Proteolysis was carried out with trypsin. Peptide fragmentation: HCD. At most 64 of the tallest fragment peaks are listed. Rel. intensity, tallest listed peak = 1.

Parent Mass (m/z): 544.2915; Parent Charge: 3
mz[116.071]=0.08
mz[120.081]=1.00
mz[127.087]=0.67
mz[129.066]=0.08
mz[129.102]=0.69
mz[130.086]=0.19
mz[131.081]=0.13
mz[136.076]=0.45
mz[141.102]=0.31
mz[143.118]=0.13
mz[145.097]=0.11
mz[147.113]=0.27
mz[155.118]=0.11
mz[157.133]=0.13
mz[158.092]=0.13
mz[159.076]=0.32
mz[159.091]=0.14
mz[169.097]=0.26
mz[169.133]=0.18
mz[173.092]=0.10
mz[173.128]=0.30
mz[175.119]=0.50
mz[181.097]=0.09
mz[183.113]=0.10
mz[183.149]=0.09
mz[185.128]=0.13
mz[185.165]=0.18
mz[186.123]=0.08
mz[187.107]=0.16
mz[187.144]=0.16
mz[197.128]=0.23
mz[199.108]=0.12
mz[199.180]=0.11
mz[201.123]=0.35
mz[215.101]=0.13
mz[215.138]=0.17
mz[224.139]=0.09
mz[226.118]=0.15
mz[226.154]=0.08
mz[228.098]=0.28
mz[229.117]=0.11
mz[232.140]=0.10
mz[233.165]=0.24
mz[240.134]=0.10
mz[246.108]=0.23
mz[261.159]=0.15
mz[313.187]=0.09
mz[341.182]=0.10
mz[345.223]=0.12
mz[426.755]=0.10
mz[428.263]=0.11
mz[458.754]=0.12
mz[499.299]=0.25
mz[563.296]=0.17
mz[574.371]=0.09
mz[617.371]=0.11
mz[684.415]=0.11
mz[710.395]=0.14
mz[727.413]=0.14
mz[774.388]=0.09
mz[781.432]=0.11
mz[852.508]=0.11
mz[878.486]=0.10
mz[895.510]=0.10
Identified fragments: 175.119 is y1 +R; 232.140 is y2 +G; 345.223 is y3 +L; 563.296 is y5 +AM[Oxidation]; 159.076 is b2 +TG; 246.108 is b3 +S; 158.092 is y1-NH3; 428.263 is y4-CH4SO; 499.299 is y5-CH4SO; 774.388 is y7-NH3; 895.510 is y9-CH4SO; 228.098 is b3-H2O; 341.182 is b4-H2O; 131.081 is a2
Candidates, best first:
1) TGSIVDVPAGK[Carbamyl]AM[Oxidation]LGR (prob. 0.35)
Observed mass: 1629.853 Da